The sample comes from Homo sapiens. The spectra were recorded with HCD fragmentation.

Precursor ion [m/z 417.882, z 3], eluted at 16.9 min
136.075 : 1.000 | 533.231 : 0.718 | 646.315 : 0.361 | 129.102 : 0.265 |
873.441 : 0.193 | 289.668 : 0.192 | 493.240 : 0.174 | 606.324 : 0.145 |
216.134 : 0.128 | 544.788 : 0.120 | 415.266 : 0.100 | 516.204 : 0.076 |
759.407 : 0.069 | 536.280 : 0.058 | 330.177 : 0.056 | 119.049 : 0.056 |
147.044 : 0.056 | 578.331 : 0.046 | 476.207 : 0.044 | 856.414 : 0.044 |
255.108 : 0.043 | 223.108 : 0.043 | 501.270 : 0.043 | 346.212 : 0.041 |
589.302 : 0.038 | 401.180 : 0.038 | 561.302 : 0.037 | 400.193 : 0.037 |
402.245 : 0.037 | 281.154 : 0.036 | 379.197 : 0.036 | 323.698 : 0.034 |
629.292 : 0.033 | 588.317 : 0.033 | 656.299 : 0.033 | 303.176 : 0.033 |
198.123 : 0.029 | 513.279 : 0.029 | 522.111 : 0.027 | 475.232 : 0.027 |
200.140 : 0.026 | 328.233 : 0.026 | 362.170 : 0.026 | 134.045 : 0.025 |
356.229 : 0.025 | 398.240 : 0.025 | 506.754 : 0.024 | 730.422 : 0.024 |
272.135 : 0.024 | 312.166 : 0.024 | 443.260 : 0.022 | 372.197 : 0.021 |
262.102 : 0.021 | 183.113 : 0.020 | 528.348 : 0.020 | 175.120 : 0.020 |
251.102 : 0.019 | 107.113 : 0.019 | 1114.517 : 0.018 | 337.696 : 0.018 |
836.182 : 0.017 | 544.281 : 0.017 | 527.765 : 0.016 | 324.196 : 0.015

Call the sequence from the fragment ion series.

Precursor neutral mass is 1250.624 Da (m/z 417.882, charge state 3+).

y-ion series, C-terminus onward, starting at 19.018 (water plus a proton):
y1 134.045: +115.027 = D
y2 262.102: +128.057 = Q
y4 533.231: +271.129 = a gap that fits D + R (order open)
y5 646.315: +113.084 = L/I
y7 873.441: +227.126 = a gap that fits A + R, or L/I + N, or Q + V (order open)
Taking the last y ion from MH+ leaves 378.19 = unidentified residues

b-ion series, N-terminus onward, starting at 1.007 (a proton):
b2 251.102: +250.095 = a gap that fits S + Y (order open)
b3 379.197: +128.095 = K
b4 493.240: +114.043 = N
b5 606.324: +113.084 = L/I

What the steps support is [250.095 Da]KNLL[271.129 Da]QD; they leave the rest open. L is written for L/I.

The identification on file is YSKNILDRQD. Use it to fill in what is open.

Gap 250.095 -> YS (250.095)
Gap 271.129 -> DR (271.128)
Total: 1250.626 Da calculated, 1250.624 Da from the precursor.

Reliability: 99%
Fragment annotation: {"134.045": "y1", "136.075": "immonium Y", "198.123": "int SK-18", "216.134": "int SK", "223.108": "a2", "251.102": "b2", "262.102": "y2", "272.135": "int DR", "312.166": "int SKN-18", "330.177": "int SKN", "356.229": "int KNI", "362.170": "b3-17", "379.197": "b3", "400.193": "y3-18", "401.180": "y3-17", "443.260": "int SKNI", "475.232": "b4-18", "493.240": "b4", "501.270": "y8^2", "513.279": "int LDRQ", "516.204": "y4-17", "533.231": "y4", "536.280": "y9-17^2", "544.788": "y9^2", "578.331": "a5", "588.317": "b5-18", "589.302": "b5-17", "606.324": "b5", "629.292": "y5-17", "646.315": "y5", "856.414": "y7-17", "873.441": "y7"}